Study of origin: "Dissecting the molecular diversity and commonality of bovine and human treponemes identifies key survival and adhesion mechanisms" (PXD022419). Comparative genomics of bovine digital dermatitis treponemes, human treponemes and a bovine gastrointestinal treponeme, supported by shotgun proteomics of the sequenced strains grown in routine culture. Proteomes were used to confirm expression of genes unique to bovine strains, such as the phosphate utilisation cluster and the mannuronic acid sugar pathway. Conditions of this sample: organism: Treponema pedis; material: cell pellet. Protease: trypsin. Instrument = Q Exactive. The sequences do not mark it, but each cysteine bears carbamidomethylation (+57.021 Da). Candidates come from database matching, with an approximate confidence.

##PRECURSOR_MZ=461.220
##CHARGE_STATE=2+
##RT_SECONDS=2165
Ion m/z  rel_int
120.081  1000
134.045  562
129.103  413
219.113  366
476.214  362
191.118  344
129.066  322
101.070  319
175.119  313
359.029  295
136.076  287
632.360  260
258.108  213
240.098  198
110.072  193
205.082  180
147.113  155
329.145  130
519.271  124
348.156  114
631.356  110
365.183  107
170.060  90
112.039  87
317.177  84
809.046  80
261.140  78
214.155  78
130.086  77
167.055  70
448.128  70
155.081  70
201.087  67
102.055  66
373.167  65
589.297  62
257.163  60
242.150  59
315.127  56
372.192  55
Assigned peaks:
* 134.045 = y1 +D
* 205.082 = y2 +A
* 219.113 = b2 +FA
* 348.156 = b3 +E
* 476.214 = b4 +Q
* 589.297 = b5 +I
* 315.127 = y3-H2O
* 191.118 = a2
* 329.145 = AEQ internal
* 101.070 = imm(Q)
* 102.055 = imm(E)
* 120.081 = imm(F)
Leading candidate: FAEQIQAD
ID confidence: 99%
Explained intensity: 47% | Residues the ladder does not order: F1-A2